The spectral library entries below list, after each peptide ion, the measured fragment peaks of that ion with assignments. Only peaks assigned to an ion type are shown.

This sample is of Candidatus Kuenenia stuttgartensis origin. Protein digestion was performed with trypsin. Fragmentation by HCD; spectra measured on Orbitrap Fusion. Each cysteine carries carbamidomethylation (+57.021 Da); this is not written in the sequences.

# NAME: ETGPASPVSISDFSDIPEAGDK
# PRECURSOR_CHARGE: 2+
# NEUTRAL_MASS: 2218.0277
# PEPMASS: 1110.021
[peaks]
> m_z:256.130 | relInt:83 | assignment:internal-TGP
> m_z:284.162 | relInt:60 | assignment:internal-SPV
> m_z:319.162 | relInt:70 | assignment:y3
> m_z:367.163 | relInt:85 | assignment:b4-H2O
> m_z:390.200 | relInt:139 | assignment:y4
> m_z:438.200 | relInt:115 | assignment:b5-H2O
> m_z:470.191 | relInt:68 | assignment:internal-PEAGD
> m_z:525.233 | relInt:242 | assignment:b6-H2O
> m_z:543.244 | relInt:83 | assignment:b6
> m_z:616.297 | relInt:999 | assignment:y6
> m_z:721.356 | relInt:63 | assignment:b8-H2O
> m_z:729.381 | relInt:178 | assignment:y7
> m_z:838.909 | relInt:121 | assignment:y16²⁺
> m_z:844.410 | relInt:59 | assignment:y8
> m_z:931.441 | relInt:92 | assignment:y9
> m_z:1078.509 | relInt:110 | assignment:y10
> m_z:1193.539 | relInt:74 | assignment:y11
> m_z:1280.570 | relInt:263 | assignment:y12
> m_z:1393.653 | relInt:72 | assignment:y13
> m_z:1480.686 | relInt:191 | assignment:y14
> m_z:1676.807 | relInt:213 | assignment:y16
> m_z:1677.812 | relInt:250 | assignment:y16 M+1
Probability correct: 0.99

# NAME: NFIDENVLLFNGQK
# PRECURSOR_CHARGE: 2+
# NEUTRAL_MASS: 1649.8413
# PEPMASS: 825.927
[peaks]
> m_z:120.082 | relInt:180 | assignment:imm F
> m_z:129.103 | relInt:71 | assignment:y1-H2O
> m_z:147.114 | relInt:55 | assignment:y1
> m_z:227.176 | relInt:51 | assignment:internal-LL
> m_z:234.125 | relInt:999 | assignment:a2
> m_z:262.120 | relInt:609 | assignment:b2
> m_z:332.194 | relInt:120 | assignment:y3
> m_z:357.194 | relInt:63 | assignment:b3-H2O
> m_z:358.178 | relInt:55 | assignment:b3-NH3
> m_z:359.122 | relInt:83 | assignment:internal-DEN
> m_z:375.204 | relInt:409 | assignment:b3
> m_z:429.211 | relInt:63 | assignment:y4-NH3
> m_z:446.238 | relInt:294 | assignment:y4
> m_z:458.190 | relInt:92 | assignment:internal-DENV
> m_z:490.232 | relInt:52 | assignment:b4
> m_z:576.280 | relInt:70 | assignment:y5-NH3
> m_z:593.307 | relInt:490 | assignment:y5
> m_z:689.365 | relInt:70 | assignment:y6-NH3
> m_z:706.392 | relInt:491 | assignment:y6
> m_z:815.361 | relInt:60 | assignment:b7-NH3
> m_z:819.476 | relInt:653 | assignment:y7
> m_z:832.388 | relInt:95 | assignment:b7
> m_z:918.545 | relInt:205 | assignment:y8
> m_z:1032.589 | relInt:242 | assignment:y9
> m_z:1143.622 | relInt:51 | assignment:y10-H2O
> m_z:1161.631 | relInt:172 | assignment:y10
> m_z:1259.633 | relInt:96 | assignment:y11-NH3
> m_z:1276.659 | relInt:665 | assignment:y11
> m_z:1372.720 | relInt:52 | assignment:y12-NH3
> m_z:1389.743 | relInt:330 | assignment:y12
Probability correct: 0.99

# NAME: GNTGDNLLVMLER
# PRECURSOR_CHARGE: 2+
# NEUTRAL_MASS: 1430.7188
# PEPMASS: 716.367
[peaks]
> m_z:155.046 | relInt:42 | assignment:b2-NH3
> m_z:172.073 | relInt:175 | assignment:b2
> m_z:175.120 | relInt:150 | assignment:y1
> m_z:256.094 | relInt:51 | assignment:b3-NH3
> m_z:273.121 | relInt:71 | assignment:b3
> m_z:274.105 | relInt:43 | assignment:internal-TGD
> m_z:304.163 | relInt:103 | assignment:y2
> m_z:388.148 | relInt:39 | assignment:internal-NTGD
> m_z:417.248 | relInt:191 | assignment:y3
> m_z:427.159 | relInt:56 | assignment:b5-H2O
> m_z:428.143 | relInt:40 | assignment:b5-NH3
> m_z:542.187 | relInt:86 | assignment:b6-NH3
> m_z:548.289 | relInt:629 | assignment:y4
> m_z:647.358 | relInt:739 | assignment:y5
> m_z:655.271 | relInt:104 | assignment:b7-NH3
> m_z:760.442 | relInt:999 | assignment:y6
> m_z:768.356 | relInt:52 | assignment:b8-NH3
> m_z:873.527 | relInt:318 | assignment:y7
> m_z:987.570 | relInt:360 | assignment:y8
> m_z:1102.597 | relInt:215 | assignment:y9
> m_z:1159.619 | relInt:468 | assignment:y10
> m_z:1260.667 | relInt:132 | assignment:y11
Probability correct: 0.99

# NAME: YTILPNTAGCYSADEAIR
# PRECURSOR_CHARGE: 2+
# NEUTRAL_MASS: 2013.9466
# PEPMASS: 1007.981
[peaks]
> m_z:136.077 | relInt:72 | assignment:imm Y
> m_z:175.120 | relInt:56 | assignment:y1
> m_z:212.104 | relInt:109 | assignment:internal-PN
> m_z:215.140 | relInt:48 | assignment:internal-TI
> m_z:237.125 | relInt:54 | assignment:a2
> m_z:247.109 | relInt:321 | assignment:b2-H2O
> m_z:265.120 | relInt:244 | assignment:b2
> m_z:295.142 | relInt:44 | assignment:internal-PNT-H2O
> m_z:313.152 | relInt:107 | assignment:internal-PNT
> m_z:328.225 | relInt:42 | assignment:internal-TIL
> m_z:359.243 | relInt:56 | assignment:y3
> m_z:360.194 | relInt:927 | assignment:b3-H2O
> m_z:378.204 | relInt:264 | assignment:b3
> m_z:384.189 | relInt:51 | assignment:internal-PNTA
> m_z:463.294 | relInt:92 | assignment:a4
> m_z:488.285 | relInt:152 | assignment:y4
> m_z:491.289 | relInt:52 | assignment:b4
> m_z:674.351 | relInt:55 | assignment:y6
> m_z:753.840 | relInt:93 | assignment:y14-H2O²⁺
> m_z:754.338 | relInt:134 | assignment:y14-NH3²⁺
> m_z:761.383 | relInt:128 | assignment:y7
> m_z:762.845 | relInt:396 | assignment:y14²⁺
> m_z:763.346 | relInt:408 | assignment:y14²⁺ M+1
> m_z:819.387 | relInt:135 | assignment:y15²⁺
> m_z:819.889 | relInt:150 | assignment:y15²⁺ M+1
> m_z:924.447 | relInt:116 | assignment:y8
> m_z:1084.478 | relInt:79 | assignment:y9
> m_z:1141.500 | relInt:417 | assignment:y10
> m_z:1212.537 | relInt:240 | assignment:y11
> m_z:1313.587 | relInt:144 | assignment:y12
> m_z:1427.627 | relInt:67 | assignment:y13
> m_z:1507.658 | relInt:82 | assignment:y14-NH3
> m_z:1524.682 | relInt:999 | assignment:y14
Probability correct: 0.99

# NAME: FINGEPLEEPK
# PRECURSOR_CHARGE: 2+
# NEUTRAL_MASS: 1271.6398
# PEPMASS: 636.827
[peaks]
> m_z:120.082 | relInt:489 | assignment:imm F
> m_z:129.103 | relInt:49 | assignment:y1-H2O
> m_z:147.114 | relInt:31 | assignment:y1
> m_z:172.073 | relInt:63 | assignment:internal-NG
> m_z:211.145 | relInt:40 | assignment:internal-PL
> m_z:226.156 | relInt:33 | assignment:y2-H2O
> m_z:228.136 | relInt:41 | assignment:internal-IN
> m_z:233.166 | relInt:999 | assignment:a2
> m_z:244.167 | relInt:195 | assignment:y2
> m_z:261.161 | relInt:207 | assignment:b2
> m_z:301.116 | relInt:120 | assignment:internal-NGE
> m_z:340.189 | relInt:86 | assignment:internal-EPL
> m_z:355.200 | relInt:119 | assignment:y3-H2O
> m_z:356.699 | relInt:36 | assignment:y6²⁺
> m_z:373.210 | relInt:61 | assignment:y3
> m_z:375.205 | relInt:49 | assignment:b3
> m_z:469.232 | relInt:261 | assignment:internal-EPLE
> m_z:502.254 | relInt:69 | assignment:y4
> m_z:694.382 | relInt:36 | assignment:y6-H2O
> m_z:712.392 | relInt:839 | assignment:y6
> m_z:823.425 | relInt:33 | assignment:y7-H2O
> m_z:841.435 | relInt:48 | assignment:y7
> m_z:898.457 | relInt:286 | assignment:y8
> m_z:995.474 | relInt:161 | assignment:y9-NH3
> m_z:1012.501 | relInt:894 | assignment:y9
> m_z:1125.585 | relInt:39 | assignment:y10
Probability correct: 0.99

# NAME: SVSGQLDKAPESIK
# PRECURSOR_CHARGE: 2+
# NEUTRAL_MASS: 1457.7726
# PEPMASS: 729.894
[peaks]
> m_z:129.103 | relInt:141 | assignment:y1-H2O
> m_z:130.087 | relInt:109 | assignment:y1-NH3
> m_z:147.114 | relInt:271 | assignment:y1
> m_z:159.114 | relInt:533 | assignment:a2
> m_z:187.109 | relInt:293 | assignment:b2
> m_z:260.198 | relInt:111 | assignment:y2
> m_z:273.121 | relInt:203 | assignment:internal-SGQ
> m_z:274.141 | relInt:91 | assignment:b3
> m_z:347.231 | relInt:188 | assignment:y3
> m_z:441.211 | relInt:72 | assignment:b5-H2O
> m_z:459.222 | relInt:79 | assignment:b5
> m_z:573.327 | relInt:540 | assignment:y5
> m_z:593.330 | relInt:241 | assignment:y11²⁺
> m_z:628.334 | relInt:76 | assignment:y12-NH3²⁺
> m_z:636.846 | relInt:999 | assignment:y12²⁺
> m_z:644.364 | relInt:281 | assignment:y6
> m_z:686.381 | relInt:76 | assignment:y13²⁺
> m_z:720.892 | relInt:128 | assignment:parent-H2O²⁺
> m_z:721.389 | relInt:146 | assignment:parent-NH3²⁺
> m_z:772.460 | relInt:266 | assignment:y7
> m_z:868.456 | relInt:97 | assignment:b9-H2O
> m_z:886.467 | relInt:323 | assignment:b9
> m_z:887.488 | relInt:464 | assignment:y8
> m_z:1000.572 | relInt:429 | assignment:y9
> m_z:1112.562 | relInt:80 | assignment:b11
> m_z:1181.584 | relInt:68 | assignment:b12-H2O
> m_z:1185.653 | relInt:133 | assignment:y11
> m_z:1199.595 | relInt:111 | assignment:b12
> m_z:1272.685 | relInt:386 | assignment:y12
> m_z:1312.680 | relInt:96 | assignment:b13
Probability correct: 0.99